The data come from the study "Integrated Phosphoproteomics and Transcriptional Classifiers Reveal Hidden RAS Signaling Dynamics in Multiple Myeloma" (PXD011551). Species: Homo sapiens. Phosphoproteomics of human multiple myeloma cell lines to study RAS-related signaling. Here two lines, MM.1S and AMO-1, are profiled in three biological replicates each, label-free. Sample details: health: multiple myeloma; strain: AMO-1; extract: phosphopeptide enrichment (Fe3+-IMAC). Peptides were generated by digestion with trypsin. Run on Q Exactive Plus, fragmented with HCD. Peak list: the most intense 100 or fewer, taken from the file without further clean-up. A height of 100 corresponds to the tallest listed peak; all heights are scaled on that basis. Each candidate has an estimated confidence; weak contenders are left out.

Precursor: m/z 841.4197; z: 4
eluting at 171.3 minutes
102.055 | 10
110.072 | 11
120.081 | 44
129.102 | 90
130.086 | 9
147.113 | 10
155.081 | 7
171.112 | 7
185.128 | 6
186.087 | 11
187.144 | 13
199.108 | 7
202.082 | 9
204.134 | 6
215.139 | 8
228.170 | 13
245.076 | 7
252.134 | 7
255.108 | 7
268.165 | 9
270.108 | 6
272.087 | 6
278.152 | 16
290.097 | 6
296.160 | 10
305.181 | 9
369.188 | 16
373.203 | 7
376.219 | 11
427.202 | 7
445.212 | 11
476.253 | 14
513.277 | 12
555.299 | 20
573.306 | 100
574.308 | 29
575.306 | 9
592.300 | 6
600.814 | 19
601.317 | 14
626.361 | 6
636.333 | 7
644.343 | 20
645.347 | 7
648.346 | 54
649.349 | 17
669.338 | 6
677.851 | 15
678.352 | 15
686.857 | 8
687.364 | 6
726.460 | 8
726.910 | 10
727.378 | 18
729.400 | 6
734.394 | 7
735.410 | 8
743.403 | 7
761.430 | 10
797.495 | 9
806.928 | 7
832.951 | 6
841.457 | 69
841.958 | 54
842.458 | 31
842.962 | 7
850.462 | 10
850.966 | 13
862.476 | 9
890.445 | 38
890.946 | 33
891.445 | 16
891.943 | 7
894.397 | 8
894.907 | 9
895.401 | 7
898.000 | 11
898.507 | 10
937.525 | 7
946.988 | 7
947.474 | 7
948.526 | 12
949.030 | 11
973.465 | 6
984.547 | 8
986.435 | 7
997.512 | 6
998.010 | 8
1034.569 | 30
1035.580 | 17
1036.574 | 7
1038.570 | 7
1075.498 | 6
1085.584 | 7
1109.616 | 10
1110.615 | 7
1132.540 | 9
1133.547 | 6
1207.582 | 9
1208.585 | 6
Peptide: VKKQELANSSDATLPDRPLS[+79.9663]PPLT[+79.9663]APPTMK - very strong, 98%
Elemental formula: C140H238N38O51P2S | Calculated monoisotopic mass: 3361.6394 Da | Intensity explained: 56% | Backbone bonds with an ion: 14 of 29 | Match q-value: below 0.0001 | Source protein: Rap1 GTPase-activating protein 2 (RAP1GAP2, Q684P5) | Residues: 26-55 | Organism: Homo sapiens | Observed mass: 3361.650 Da | Stretches of unproven order: V1-K2, K3-L6, N8-S10, P15-S20, P21-T24, P27-T28
Marked peaks:
102.055,E immonium
129.102,y1-H2O
130.086,y1-NH3
147.113,y1
171.112,int. PT-CO
185.128,int. LA
186.087,int. AN
187.144,int. TL-CO
199.108,int. PT
202.082,int. NS
215.139,int. TL
228.170,b2
272.087,int. SSD-H2O
278.152,y2
290.097,int. SSD
296.160,int. PPT
369.188,int. PDR
427.202,int. PPTM
476.253,y4
555.299,y5-H2O
573.306,y5
574.308,y5 iso1
575.306,y5 iso2
592.300,b11-NH3++
600.814,b11++
601.317,b11++ iso1
636.333,b12++
644.343,y6
645.347,y6 iso1
677.851,b13-H2O++
678.352,b13-NH3++
686.857,b13++
687.364,b13++ iso1
726.460,b6
727.378,y7-H3PO4
734.394,b14-H2O++
743.403,b14++
797.495,b7
890.445,y16-H3PO4++
890.946,y16-H3PO4++ iso1
891.445,y16-H3PO4++ iso2
891.943,y16-H3PO4++ iso3
937.525,y9-H3PO4
946.988,y17-H3PO4++
997.512,y18-H3PO4++
998.010,y18-H3PO4++ iso1
1034.569,y10-H3PO4
1035.580,y10-H3PO4 iso1
1085.584,b10
1132.540,y10
1133.547,y10 iso1